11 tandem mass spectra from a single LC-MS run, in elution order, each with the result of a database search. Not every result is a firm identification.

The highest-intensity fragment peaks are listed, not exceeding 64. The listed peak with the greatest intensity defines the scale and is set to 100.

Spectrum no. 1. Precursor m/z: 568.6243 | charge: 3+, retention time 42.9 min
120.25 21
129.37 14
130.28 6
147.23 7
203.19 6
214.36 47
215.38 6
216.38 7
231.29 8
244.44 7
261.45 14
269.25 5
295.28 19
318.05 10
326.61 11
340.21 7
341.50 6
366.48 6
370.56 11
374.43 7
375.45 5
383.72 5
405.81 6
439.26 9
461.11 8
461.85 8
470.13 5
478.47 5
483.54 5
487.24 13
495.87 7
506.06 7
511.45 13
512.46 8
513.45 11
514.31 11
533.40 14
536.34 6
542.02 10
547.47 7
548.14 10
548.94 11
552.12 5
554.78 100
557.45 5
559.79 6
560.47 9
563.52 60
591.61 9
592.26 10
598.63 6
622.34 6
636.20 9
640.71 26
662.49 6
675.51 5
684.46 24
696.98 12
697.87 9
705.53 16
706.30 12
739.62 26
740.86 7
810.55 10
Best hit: FM(+15.99)GK(+43.01)GVSQAVEHINK
Estimated confidence: 0.85
Annotation: 120.25: immonium F, 147.23: y1, 261.45: y2, 295.28: b2, 370.56: y6++, 374.43: y3, 405.81: y7++, 461.11: y8-H2O++, 470.13: y8++, 483.54: b9++, 511.45: y4, 513.45: y9++, 591.61: y11++, 662.49: b6-NH3, 705.53: y13++, 739.62: y6, 810.55: y7

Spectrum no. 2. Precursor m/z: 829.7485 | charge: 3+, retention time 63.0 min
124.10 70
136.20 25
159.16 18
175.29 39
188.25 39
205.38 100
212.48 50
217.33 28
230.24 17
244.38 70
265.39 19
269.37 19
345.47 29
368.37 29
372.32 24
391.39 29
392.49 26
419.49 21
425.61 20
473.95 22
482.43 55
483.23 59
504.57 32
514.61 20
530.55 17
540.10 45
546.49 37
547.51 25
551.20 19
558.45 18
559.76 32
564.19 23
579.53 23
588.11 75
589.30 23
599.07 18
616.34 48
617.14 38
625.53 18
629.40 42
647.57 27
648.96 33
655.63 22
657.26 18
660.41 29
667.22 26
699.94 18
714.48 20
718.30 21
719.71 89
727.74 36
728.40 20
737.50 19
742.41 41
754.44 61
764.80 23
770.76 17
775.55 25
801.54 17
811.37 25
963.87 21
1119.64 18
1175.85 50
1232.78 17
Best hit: EYQPHVIVSTTGPNPFNTLTDR at M+1
Estimated confidence: 0.60
Other possibilities: EYQPHVIVSTTGPN(+0.98)PFNTLTDR (confidence 0.25)
Annotation (first sequence): 136.20: immonium Y, 175.29: y1, 265.39: a2, 391.39: y3, 482.43: y8++, 504.57: y4, 588.11: y10++, 616.34: y11++, 655.63: b5, 657.26: b12++ or y18+++, 667.22: y12++, 719.71: y6, 737.50: b6-NH3, 754.44: b6, 811.37: b15++, 963.87: y8

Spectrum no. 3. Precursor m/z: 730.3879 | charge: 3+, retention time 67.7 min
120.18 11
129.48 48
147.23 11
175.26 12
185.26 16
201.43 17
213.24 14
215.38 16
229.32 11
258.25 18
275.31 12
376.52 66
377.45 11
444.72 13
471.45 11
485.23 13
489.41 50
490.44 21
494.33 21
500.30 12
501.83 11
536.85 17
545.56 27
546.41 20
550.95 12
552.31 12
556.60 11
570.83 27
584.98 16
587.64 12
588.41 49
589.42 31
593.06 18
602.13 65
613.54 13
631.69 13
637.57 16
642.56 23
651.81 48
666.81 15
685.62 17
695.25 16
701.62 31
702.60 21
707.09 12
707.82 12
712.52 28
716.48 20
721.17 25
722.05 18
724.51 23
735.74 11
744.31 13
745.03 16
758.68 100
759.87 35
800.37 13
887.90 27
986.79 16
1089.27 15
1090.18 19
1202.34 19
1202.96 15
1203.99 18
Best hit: KLGGTIDDC(+57.02)ELVEGLVLTQK at M+1
Estimated confidence: 0.90
Annotation: 147.23: y1, 229.32: b5++, 258.25: y2-NH3, 275.31: y2, 376.52: y3, 377.45: y3 M+1, 444.72: y8++, 471.45: y4-H2O, 489.41: y4, 490.44: y4 M+1, 545.56: b10++, 588.41: y5, 593.06: b11-H2O++, 602.13: b11++, 642.56: b12-H2O++, 651.81: b12++, 685.62: b7, 695.25: y12++, 701.62: y6, 707.09: b13-H2O++, 724.51: precursor-H2O+++, 735.74: b14-H2O++, 758.68: y7, 759.87: y7 M+1, 887.90: y8, 986.79: y9

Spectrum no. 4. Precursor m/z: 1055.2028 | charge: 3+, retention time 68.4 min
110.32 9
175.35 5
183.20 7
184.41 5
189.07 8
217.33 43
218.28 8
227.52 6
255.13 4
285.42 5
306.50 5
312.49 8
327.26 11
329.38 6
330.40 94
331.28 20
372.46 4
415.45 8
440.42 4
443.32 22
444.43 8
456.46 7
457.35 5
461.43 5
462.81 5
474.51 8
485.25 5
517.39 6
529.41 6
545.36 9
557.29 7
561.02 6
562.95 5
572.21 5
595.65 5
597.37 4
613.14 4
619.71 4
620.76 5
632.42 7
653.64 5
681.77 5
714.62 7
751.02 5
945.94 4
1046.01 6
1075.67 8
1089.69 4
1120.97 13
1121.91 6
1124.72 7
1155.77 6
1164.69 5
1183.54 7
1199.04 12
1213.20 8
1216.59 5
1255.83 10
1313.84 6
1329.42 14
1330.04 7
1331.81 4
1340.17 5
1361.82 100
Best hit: SELLPNDM(+15.99)ASLGTTALQFHPAGPLQTPSPR at M+1
Estimated confidence: 0.30
Annotation: 110.32: immonium H, 175.35: y1, 217.33: b2, 330.40: b3, 443.32: b4, 444.43: b4 M+1, 456.46: y4, 561.02: y11++, 1120.97: y11, 1121.91: y11 M+1, 1183.54: b23++

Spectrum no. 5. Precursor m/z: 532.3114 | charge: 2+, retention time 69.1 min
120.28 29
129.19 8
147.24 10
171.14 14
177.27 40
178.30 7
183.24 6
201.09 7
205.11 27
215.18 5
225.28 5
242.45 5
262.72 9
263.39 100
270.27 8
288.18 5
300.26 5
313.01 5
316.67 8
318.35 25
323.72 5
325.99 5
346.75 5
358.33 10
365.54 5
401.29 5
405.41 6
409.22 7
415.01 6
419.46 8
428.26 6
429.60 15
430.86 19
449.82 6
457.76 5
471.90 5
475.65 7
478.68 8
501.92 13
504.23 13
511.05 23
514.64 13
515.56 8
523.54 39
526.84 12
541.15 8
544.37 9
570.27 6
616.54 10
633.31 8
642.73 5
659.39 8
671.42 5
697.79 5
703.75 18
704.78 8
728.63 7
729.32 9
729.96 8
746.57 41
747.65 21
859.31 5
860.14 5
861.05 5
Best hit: GFLSDLLK(+43.01)K
Estimated confidence: 0.90
Annotation: 120.28: immonium F, 129.19: y1-H2O, 147.24: y1, 177.27: a2, 205.11: b2, 318.35: y2 or b3, 405.41: b4, 523.54: precursor-H2O++, 544.37: y4, 633.31: b6, 746.57: y6, 747.65: y6 M+1

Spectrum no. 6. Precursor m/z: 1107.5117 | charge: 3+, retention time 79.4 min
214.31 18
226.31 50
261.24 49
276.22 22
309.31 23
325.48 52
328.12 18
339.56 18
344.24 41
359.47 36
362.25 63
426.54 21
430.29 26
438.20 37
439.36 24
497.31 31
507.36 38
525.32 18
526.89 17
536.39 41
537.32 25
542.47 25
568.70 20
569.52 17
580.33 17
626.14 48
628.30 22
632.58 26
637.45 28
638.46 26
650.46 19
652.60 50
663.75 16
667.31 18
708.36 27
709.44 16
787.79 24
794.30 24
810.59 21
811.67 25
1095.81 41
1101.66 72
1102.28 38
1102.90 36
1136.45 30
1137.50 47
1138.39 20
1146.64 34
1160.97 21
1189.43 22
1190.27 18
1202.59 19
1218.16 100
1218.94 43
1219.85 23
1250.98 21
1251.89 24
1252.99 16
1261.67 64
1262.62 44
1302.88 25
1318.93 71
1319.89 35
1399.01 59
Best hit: METYC(+57.02)NSGSTDTSSVIN(+0.98)AVTHALTAATPYTR
Estimated confidence: 0.90
Annotation: 261.24: b2, 276.22: y2, 344.24: b3-H2O, 362.25: b3, 497.31: y9++ or a4, 507.36: b4-H2O, 525.32: b4, 536.39: y4, 637.45: y5, 667.31: b5-H2O, 708.36: y6, 709.44: y6 M+1, 794.30: y15++, 1095.81: y21++, 1101.66: precursor-H2O+++, 1218.16: y24++, 1261.67: y25++, 1302.88: y12, 1318.93: y26++, 1399.01: y27++

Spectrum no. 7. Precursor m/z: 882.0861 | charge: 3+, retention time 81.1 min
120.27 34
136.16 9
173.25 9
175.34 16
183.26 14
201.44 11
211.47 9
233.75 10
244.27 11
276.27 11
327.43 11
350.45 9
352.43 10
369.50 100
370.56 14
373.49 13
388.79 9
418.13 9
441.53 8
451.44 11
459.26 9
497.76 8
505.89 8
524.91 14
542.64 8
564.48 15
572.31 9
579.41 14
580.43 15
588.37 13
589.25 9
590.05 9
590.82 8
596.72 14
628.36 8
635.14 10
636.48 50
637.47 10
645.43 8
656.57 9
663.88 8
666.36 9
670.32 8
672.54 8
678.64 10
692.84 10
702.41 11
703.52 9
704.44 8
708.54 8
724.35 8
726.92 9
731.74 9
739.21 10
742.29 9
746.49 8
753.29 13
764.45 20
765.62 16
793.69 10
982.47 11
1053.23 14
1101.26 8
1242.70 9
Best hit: AEEEEGGVEEGDVFLAFAQGPIPPR at M+1
Estimated confidence: 0.99
Annotation: 120.27: immonium F, 173.25: a2, 175.34: y1, 183.26: b2-H2O, 369.50: y3, 370.56: y3 M+1, 459.26: b4, 579.41: y5, 588.37: b5, 636.48: y6, 637.47: y6 M+1, 645.43: b6, 702.41: b7, 746.49: y7-H2O, 764.45: y7 or y14++, 982.47: y9

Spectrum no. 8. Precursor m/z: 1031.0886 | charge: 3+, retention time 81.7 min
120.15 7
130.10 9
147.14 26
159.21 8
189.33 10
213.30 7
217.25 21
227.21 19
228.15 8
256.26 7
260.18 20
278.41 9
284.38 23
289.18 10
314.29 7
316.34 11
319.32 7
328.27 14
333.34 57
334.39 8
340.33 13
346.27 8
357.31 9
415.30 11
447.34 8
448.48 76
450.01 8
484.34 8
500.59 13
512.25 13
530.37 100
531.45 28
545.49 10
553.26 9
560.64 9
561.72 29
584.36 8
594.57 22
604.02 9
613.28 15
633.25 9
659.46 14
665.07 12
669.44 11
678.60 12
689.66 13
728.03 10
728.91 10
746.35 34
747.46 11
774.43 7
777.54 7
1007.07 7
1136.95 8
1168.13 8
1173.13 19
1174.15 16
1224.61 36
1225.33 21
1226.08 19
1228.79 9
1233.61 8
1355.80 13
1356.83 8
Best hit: SEPDDSDPFSFDGPEIMGC(+57.02)TGC(+57.02)QIDWK at M+1
Estimated confidence: 0.90
Annotation: 120.15: immonium F, 147.14: y1, 159.21: immonium W, 189.33: a2, 217.25: b2, 314.29: b3, 316.34: y2-NH3 or b6++, 333.34: y2, 448.48: y3, 584.36: y9++, 678.60: y11++, 689.66: y5, 746.35: b7, 1173.13: y20++, 1224.61: y10 or b11, 1355.80: y11, 1356.83: y11 M+1

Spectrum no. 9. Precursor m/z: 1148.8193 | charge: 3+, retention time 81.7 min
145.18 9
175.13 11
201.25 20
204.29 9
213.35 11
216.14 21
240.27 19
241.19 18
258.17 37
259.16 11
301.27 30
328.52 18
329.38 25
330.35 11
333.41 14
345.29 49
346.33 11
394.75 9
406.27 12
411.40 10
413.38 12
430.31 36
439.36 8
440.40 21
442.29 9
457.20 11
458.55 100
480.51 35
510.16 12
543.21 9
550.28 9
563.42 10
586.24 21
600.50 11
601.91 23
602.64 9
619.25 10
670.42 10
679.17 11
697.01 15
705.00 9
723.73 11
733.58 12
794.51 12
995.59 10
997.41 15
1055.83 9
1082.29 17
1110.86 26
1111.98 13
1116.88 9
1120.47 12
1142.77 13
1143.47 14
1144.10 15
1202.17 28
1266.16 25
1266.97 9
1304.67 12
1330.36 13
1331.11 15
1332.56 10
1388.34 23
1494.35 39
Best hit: LSGAEPDDEEYQ(+0.98)EFEEMLEHAEAAQDFASR
Estimated confidence: 0.65
Other possibilities: LSGAEPDDEEYQEFEEMLEHAEAAQDFASR at M+1 (confidence 0.05); LSGAEPDDEEYQEFEEMLEHAEAAQ(+0.98)DFASR (confidence 0.05)
Annotation (first sequence): 175.13: y1, 201.25: b2, 240.27: b3-H2O, 258.17: b3, 301.27: a4, 329.38: b4, 333.41: y3, 430.31: a5, 440.40: b5-H2O, 458.55: b5, 480.51: y4, 601.91: y11++, 670.42: b7, 794.51: y7, 1055.83: y18++, 1120.47: y19++, 1266.16: y21++, 1388.34: y23++, 1494.35: y25++

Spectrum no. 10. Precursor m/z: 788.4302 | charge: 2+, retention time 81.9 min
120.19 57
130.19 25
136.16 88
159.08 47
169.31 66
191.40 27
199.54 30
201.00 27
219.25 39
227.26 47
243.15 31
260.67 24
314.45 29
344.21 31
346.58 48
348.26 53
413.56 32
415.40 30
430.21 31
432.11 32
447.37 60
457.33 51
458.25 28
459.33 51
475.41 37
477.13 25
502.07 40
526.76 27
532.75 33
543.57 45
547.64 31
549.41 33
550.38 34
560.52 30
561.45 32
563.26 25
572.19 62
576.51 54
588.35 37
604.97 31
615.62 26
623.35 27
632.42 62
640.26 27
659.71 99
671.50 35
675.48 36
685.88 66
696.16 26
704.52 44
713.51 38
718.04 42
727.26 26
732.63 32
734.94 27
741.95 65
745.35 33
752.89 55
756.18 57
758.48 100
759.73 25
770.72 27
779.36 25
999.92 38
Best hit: FAEVEQLVSLLNGR at M+1
Estimated confidence: 0.99
Annotation: 191.40: a2, 219.25: b2, 348.26: b3, 447.37: b4, 459.33: y4, 576.51: b5, 659.71: y6, 704.52: b6, 758.48: y7, 779.36: precursor-H2O++, 999.92: y9

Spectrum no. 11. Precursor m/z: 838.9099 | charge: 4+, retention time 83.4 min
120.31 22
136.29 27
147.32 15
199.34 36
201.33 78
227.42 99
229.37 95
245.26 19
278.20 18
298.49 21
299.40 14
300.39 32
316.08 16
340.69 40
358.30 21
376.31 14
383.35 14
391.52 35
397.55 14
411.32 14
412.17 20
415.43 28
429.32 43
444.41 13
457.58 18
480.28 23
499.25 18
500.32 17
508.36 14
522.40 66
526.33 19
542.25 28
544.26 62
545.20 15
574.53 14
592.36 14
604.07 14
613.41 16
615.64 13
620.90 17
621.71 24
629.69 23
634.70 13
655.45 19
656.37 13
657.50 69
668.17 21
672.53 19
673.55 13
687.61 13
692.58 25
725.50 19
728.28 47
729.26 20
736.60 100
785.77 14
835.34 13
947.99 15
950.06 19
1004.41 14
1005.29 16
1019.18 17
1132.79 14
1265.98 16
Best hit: RHC(+57.02)AYEHDIQALSTQVQQVQDDGQRLQK at M+1
Estimated confidence: 0.25
Annotation: 136.29: immonium Y, 227.42: b3++, 480.28: y8++, 526.33: y4-H2O or b8-H2O++, 544.26: y4, 545.20: y4 M+1, 672.53: y5, 835.34: y14++

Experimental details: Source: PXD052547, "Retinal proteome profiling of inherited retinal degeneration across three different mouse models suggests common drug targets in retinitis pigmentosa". The sample was obtained from Mus musculus. The study profiles the retinal proteome of three inherited retinal degeneration mouse models (rd10, RhoP23H/WT and Rpe65 knockout) against age- and sex-matched wild-type mice to find shared disease pathways and drug targets in retinitis pigmentosa. Cohorts were raised at two institutions and measured in three facilities with data-dependent or data-independent acquisition. The runs here are P23H heterozygous retinas from one data-dependent acquisition cohort. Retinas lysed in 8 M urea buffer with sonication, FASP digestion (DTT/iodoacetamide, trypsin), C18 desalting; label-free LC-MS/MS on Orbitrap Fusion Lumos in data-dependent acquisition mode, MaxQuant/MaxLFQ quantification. Conditions of this sample: material: retina; genotype: RhoP23H/WT heterozygous; health: retinitis pigmentosa model (autosomal dominant). The sample was digested using trypsin. Mass spectrometer: Orbitrap Fusion Lumos. Fragmentation method: HCD. Expect fragment mass errors of up to 0.5 m/z.